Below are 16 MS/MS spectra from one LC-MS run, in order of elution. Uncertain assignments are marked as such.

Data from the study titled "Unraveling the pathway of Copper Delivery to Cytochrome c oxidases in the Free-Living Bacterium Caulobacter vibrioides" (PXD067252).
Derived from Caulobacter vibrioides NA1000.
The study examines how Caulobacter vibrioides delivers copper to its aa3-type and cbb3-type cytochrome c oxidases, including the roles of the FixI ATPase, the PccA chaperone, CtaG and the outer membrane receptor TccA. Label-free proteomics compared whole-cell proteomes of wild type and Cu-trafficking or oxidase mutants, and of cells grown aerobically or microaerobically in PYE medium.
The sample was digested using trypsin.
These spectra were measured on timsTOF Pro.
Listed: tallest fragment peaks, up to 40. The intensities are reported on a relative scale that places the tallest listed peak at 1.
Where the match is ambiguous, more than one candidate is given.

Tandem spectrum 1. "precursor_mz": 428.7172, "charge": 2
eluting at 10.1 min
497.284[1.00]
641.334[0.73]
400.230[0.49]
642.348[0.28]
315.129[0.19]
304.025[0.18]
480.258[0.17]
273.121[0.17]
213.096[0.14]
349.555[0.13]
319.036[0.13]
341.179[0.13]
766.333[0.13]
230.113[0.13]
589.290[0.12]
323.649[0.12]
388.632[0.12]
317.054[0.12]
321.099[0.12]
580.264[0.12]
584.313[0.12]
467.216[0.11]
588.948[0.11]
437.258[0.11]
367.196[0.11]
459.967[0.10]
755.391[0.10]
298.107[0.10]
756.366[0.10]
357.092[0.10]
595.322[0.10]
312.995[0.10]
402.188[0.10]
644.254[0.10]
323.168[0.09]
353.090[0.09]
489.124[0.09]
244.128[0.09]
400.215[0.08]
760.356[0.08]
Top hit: TNGSPPAGR
Confidence in the match: firm
Also possible: -
Identified fragments: y4 (400.230), y5 +P (497.284), y6 +S (584.313), y7 +G (641.334), y8 +N (755.391), b3 +TNG (273.121), y5-17 (480.258)

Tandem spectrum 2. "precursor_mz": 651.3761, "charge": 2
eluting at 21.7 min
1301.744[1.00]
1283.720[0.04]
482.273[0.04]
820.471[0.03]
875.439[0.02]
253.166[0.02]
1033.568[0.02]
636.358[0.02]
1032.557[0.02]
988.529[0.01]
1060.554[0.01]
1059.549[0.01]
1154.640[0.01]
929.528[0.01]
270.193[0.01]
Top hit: LRPDLAPGHVAR
Confidence in the match: good
Also possible: -
Identified fragments: y6 (636.358), y10 (1032.557), b2 +LR (270.193), b4 +PD (482.273), b8 (820.471), b2-17 (253.166), prec (1301.744), y10 iso1 (1033.568)

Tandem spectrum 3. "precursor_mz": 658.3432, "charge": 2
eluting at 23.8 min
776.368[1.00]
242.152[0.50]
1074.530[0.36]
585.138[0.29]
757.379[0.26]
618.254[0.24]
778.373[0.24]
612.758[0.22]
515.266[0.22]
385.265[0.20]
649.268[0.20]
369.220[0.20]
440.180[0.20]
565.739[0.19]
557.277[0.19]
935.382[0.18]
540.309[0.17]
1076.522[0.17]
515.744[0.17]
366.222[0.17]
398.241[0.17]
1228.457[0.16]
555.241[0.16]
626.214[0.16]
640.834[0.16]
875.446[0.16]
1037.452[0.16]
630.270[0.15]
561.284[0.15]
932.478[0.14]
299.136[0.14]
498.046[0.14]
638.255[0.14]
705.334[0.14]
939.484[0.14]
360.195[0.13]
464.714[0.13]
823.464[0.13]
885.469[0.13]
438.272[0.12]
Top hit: LQAAGVPASC[+57.0215]SVR
Confidence in the match: good
Also possible: -
Identified fragments: y7 (776.368), y8 +V (875.446), y9 +G (932.478), y11 +AA (1074.530), b2 +LQ (242.152), b6 (540.309)

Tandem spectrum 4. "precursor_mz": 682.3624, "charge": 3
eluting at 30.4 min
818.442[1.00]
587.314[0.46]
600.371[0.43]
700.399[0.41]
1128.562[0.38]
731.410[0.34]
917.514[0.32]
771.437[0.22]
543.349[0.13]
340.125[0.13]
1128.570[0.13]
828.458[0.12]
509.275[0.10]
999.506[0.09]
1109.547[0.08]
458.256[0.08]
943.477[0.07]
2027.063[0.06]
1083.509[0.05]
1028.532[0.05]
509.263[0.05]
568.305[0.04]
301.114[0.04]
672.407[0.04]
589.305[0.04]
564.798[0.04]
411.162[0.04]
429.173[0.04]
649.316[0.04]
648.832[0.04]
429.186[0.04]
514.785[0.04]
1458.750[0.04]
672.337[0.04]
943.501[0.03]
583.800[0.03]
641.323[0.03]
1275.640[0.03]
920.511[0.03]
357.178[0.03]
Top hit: KNGSTVIAGDGQVSMGPTVVK
Confidence in the match: firm
Also possible: -
Identified fragments: y5 (543.349), y6 +G (600.371), y7 +M (731.410), y8 +S (818.442), y9 +V (917.514), y15 (1458.750), b6 (587.314), b7 +I (700.399), b8 +A (771.437), b9 +G (828.458), b10 +D (943.477), b12 +GQ (1128.562), b14-18^2+ (648.832), b14-17^2+ (649.316), a7 (672.407), DGQ internal (301.114), IAGD internal (357.178)

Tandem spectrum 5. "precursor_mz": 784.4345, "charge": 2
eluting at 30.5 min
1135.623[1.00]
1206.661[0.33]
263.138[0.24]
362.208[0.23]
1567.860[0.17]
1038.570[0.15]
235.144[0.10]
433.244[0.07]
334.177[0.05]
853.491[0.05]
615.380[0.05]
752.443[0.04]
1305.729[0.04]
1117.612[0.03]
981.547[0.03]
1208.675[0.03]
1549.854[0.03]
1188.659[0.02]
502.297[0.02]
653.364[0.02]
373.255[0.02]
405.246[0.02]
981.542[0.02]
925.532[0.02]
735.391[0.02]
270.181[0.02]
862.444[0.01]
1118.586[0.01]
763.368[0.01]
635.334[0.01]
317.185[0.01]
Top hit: VYVAPGGATHLEVVR
Confidence in the match: firm
Also possible: -
Identified fragments: y3 +VVR (373.255), y4 +E (502.297), y5 +L (615.380), y6 +H (752.443), y7 +T (853.491), y9 +GA (981.547), y10 +G (1038.570), y11 +P (1135.623), y12 +A (1206.661), y13 +V (1305.729), y13^2+ (653.364), b2 +VY (263.138), b3 +V (362.208), b4 +A (433.244), y11-18 (1117.612), y11-17 (1118.586), y12-18 (1188.659), a2 (235.144), prec (1567.860), YVA internal (334.177)

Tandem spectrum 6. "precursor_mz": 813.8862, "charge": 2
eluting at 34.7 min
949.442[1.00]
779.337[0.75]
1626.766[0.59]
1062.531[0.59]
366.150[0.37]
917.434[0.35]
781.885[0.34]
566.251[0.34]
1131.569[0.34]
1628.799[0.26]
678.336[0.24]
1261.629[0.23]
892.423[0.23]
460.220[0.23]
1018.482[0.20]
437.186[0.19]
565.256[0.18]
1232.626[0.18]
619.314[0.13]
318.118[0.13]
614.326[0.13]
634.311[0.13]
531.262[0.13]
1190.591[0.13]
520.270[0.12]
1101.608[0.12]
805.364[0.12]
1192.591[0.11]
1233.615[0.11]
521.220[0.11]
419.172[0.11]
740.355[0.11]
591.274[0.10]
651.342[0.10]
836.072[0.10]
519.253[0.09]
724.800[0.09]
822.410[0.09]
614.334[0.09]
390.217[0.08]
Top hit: FAM[+15.9949]AQLGLC[+57.0215]TEDVR
Confidence in the match: firm
Also possible: -
Identified fragments: y5 (619.314), y6 +C[+57.0215] (779.337), y7 +L (892.423), y8 +G (949.442), y9 +L (1062.531), y10 +Q (1190.591), y11 +A (1261.629), y13^2+ +AM[+15.9949] (740.355), b3 +FAM[+15.9949] (366.150), b4 +A (437.186), b5 +Q (565.256), b6 +L (678.336), b4-18 (419.172), b6-64 (614.334), prec-64^2+ (781.885), prec-17^2+ (805.364), prec (1626.766)

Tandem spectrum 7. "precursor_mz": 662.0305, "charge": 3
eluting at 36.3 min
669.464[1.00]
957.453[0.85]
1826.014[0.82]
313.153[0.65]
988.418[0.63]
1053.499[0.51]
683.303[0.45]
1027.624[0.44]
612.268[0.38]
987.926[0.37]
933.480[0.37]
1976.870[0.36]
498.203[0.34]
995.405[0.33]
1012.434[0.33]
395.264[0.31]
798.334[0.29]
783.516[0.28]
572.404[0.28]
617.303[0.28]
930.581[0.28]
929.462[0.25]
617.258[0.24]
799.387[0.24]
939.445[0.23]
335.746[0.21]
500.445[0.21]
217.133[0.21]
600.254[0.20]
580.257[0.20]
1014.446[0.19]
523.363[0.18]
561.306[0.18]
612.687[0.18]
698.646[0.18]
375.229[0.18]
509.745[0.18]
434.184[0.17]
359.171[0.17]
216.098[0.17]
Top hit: SADESKPELPFNPALLKK
Confidence in the match: good
Also possible: -
Identified fragments: y5 (572.404), y6 +P (669.464), y7 +N (783.516), y8 +F (930.581), y9 +P (1027.624), y16 (1826.014), b9 (957.453), b6-18 (600.254), b9-18 (939.445), a9 (929.462), PFN internal (359.171), PALL internal (395.264), PALLK internal (523.363)

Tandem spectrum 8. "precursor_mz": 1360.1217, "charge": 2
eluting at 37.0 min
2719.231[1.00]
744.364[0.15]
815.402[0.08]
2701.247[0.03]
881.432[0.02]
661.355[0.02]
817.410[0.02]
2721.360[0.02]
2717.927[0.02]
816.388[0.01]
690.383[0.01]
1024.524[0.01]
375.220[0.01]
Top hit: IYGEVVGYAANSDGYDMVAPSGEGAAR
Confidence in the match: tentative
Also possible: -
Identified fragments: y8 (744.364), y9 +A (815.402), b6 (661.355), b8 +GY (881.432), prec (2719.231)

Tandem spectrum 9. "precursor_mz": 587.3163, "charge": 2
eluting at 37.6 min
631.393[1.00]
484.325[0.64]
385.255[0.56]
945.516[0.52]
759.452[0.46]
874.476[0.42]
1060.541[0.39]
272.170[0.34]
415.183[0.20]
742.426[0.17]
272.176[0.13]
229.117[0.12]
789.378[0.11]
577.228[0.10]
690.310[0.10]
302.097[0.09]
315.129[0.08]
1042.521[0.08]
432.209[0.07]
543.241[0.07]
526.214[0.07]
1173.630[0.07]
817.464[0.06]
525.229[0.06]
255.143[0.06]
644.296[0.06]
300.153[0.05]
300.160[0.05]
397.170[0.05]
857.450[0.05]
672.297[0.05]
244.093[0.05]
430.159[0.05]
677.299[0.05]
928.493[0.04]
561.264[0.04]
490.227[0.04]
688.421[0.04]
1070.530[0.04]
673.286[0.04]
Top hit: LDADQFVLPR
Confidence in the match: firm
Also possible: -
Identified fragments: y2 +PR (272.170), y3 +L (385.255), y4 +V (484.325), y5 +F (631.393), y6 +Q (759.452), y7 +D (874.476), y8 +A (945.516), y9 +D (1060.541), b2 +LD (229.117), b3 +A (300.153), b4 +D (415.183), b5 +Q (543.241), b6 +F (690.310), b7 +V (789.378), y2-17 (255.143), y6-17 (742.426), y7-17 (857.450), y8-17 (928.493), b4-18 (397.170), b5-18 (525.229), b5-17 (526.214), b6-18 (672.297), b6-17 (673.286), prec (1173.630), DQ internal (244.093), DAD internal (302.097), ADQ internal (315.129), DADQ internal (430.159), DQFV internal (490.227)

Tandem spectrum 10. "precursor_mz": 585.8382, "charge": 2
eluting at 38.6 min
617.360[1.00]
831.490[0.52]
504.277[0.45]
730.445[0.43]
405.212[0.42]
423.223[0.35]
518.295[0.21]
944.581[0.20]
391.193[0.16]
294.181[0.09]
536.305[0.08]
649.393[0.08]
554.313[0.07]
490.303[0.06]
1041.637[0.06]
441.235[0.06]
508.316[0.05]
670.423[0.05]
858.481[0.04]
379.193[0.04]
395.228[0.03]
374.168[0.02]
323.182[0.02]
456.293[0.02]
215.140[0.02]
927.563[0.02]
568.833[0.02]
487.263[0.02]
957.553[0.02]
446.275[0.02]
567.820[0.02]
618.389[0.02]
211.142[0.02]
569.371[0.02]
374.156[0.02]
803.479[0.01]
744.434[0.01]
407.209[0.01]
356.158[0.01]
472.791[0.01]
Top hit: EPITIILSER
Confidence in the match: firm
Also possible: -
Identified fragments: y3 +SER (391.193), y4 +L (504.277), y5 +I (617.360), y6 +I (730.445), y7 +T (831.490), y8 +I (944.581), y8^2+ (472.791), y9 +P (1041.637), b4 (441.235), b5 +I (554.313), y3-17 (374.168), b4-18 (423.223), b5-18 (536.305), b6-18 (649.393), PI internal (211.142), IT internal (215.140)

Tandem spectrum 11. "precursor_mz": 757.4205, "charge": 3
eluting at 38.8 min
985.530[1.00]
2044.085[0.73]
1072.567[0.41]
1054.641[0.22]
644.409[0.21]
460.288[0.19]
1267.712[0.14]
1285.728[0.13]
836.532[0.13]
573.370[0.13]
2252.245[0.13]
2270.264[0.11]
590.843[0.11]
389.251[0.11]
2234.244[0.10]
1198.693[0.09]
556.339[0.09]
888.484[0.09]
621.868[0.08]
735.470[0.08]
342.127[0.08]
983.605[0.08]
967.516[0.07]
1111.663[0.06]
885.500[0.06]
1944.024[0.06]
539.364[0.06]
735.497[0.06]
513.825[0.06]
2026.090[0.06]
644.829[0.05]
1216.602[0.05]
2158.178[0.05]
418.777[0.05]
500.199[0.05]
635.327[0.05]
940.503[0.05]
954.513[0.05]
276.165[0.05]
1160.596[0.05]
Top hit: IIVGRPVTFAGSSPDEALALTR
Confidence in the match: firm
Also possible: -
Identified fragments: y2 +TR (276.165), y3 +L (389.251), y4 +A (460.288), y5 +L (573.370), y6 +A (644.409), y8 +DE (888.484), y9 +P (985.530), y10 +S (1072.567), y12 +GS (1216.602), y20 (2044.085), b5 (539.364), b7 +PV (735.497), b8 +T (836.532), b8^2+ (418.777), b9 +F (983.605), b10 +A (1054.641), b11 +G (1111.663), b11^2+ (556.339), b12 +S (1198.693), b13 +S (1285.728), y9-18 (967.516), y13-18^2+ (635.327), y20-18 (2026.090), b12-18^2+ (590.843), b13-18 (1267.712), prec (2270.264), PDE internal (342.127)

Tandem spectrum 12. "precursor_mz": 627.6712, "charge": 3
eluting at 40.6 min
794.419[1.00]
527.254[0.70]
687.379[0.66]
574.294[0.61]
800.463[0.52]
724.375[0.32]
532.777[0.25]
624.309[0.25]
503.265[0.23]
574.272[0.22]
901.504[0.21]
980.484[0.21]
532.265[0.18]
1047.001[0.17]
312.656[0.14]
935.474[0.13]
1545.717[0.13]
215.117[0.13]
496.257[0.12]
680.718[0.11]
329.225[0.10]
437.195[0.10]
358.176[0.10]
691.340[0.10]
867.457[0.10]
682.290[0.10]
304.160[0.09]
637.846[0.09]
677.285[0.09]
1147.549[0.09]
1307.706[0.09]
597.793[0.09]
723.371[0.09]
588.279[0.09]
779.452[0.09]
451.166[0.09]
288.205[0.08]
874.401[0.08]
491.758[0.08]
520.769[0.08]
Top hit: RGPTDPVAWTLLAQAER
Confidence in the match: firm
Also possible: -
Identified fragments: y2 +ER (304.160), y4 +QA (503.265), y5 +A (574.294), y6 +L (687.379), y7 +L (800.463), y8 +T (901.504), b5 (527.254), b6 +P (624.309), b6^2+ (312.656), b7 +V (723.371), b8 +A (794.419), b9 +W (980.484), b12 +TLL (1307.706), y3-17 (358.176), b10-18^2+ (532.265)

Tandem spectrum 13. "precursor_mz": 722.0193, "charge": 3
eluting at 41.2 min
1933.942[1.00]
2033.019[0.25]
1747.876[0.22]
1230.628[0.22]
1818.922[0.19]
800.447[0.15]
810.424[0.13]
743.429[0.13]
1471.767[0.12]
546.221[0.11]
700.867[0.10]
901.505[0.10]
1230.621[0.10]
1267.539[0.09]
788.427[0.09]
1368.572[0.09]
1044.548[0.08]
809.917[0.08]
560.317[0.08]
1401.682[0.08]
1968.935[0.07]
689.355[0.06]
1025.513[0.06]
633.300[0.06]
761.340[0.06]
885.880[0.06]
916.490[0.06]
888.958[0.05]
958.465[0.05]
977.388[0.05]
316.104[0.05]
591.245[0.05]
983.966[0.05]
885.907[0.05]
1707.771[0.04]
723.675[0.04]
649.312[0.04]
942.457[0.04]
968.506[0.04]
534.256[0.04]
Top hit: MVDAEFAGIWQQVEADKAR
Confidence in the match: firm
Also possible: -
Identified fragments: y5 (560.317), y6 +E (689.355), y7 +V (788.427), y8 +Q (916.490), y9 +Q (1044.548), y10 +W (1230.621), y12^2+ +GI (700.867), y13 +A (1471.767), y14^2+ +F (809.917), y15 +E (1747.876), y16 +A (1818.922), y17 +D (1933.942), y18 +V (2033.019), b5 (546.221), y17-18^2+ (958.465), y14^2+ iso1 (810.424)

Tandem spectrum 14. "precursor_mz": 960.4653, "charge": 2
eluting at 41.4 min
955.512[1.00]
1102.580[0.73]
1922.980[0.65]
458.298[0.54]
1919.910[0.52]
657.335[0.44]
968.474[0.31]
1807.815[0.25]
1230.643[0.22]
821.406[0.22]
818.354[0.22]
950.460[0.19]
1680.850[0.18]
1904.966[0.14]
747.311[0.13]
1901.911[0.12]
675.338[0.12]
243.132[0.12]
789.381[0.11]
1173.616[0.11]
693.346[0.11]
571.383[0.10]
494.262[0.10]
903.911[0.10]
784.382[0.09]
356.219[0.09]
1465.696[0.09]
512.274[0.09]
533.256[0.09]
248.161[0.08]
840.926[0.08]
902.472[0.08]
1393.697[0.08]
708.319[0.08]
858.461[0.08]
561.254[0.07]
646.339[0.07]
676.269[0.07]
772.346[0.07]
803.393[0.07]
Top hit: VAM[+15.9949]GWDAAPFTVPDDIAK
Confidence in the match: good
Also possible: -
Identified fragments: y8 (858.461), y10 +PF (1102.580), y11 +A (1173.616), b5 (561.254), b6 +D (676.269), b7 +A (747.311), b8 +A (818.354), y9-18^2+ (494.262), a5 (533.256)

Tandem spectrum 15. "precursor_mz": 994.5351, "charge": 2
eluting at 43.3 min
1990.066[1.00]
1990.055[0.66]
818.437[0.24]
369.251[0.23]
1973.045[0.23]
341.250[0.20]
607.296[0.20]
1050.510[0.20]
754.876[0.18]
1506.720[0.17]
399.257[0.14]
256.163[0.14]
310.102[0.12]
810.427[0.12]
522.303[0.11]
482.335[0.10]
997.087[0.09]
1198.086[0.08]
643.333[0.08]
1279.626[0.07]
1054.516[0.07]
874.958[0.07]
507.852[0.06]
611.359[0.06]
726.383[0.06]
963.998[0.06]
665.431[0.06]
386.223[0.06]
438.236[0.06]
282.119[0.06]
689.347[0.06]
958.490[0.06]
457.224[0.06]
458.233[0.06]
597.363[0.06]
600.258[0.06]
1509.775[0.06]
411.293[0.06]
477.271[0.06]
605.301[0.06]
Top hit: IAALIEVLDGNHGYALYR
Confidence in the match: good
Also possible: -
Identified fragments: y4 (522.303), y9 (1050.510), y12^2+ +VLD (689.347), y13 +E (1506.720), y14^2+ +I (810.427), b3 +IAA (256.163), b4 +L (369.251), b5 +I (482.335)

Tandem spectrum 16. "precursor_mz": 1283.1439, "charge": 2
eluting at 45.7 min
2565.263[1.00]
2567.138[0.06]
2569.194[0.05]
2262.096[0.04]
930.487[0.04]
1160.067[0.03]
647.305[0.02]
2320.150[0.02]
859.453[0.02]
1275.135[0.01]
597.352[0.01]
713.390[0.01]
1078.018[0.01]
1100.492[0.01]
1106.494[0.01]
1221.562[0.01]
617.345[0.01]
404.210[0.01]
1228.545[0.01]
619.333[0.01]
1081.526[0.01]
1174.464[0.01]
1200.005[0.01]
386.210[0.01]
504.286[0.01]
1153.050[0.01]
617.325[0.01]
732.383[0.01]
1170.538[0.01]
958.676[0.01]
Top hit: VFGPGGMTQDAANYLLAEINVQEK
Confidence in the match: good
Also possible: -
Identified fragments: y3 +QEK (404.210), y5 +NV (617.325), y7 +EI (859.453), y8 +A (930.487), y21 (2262.096), y22^2+ +G (1160.067), y6-17 (713.390), b13-18 (1228.545), prec (2565.263)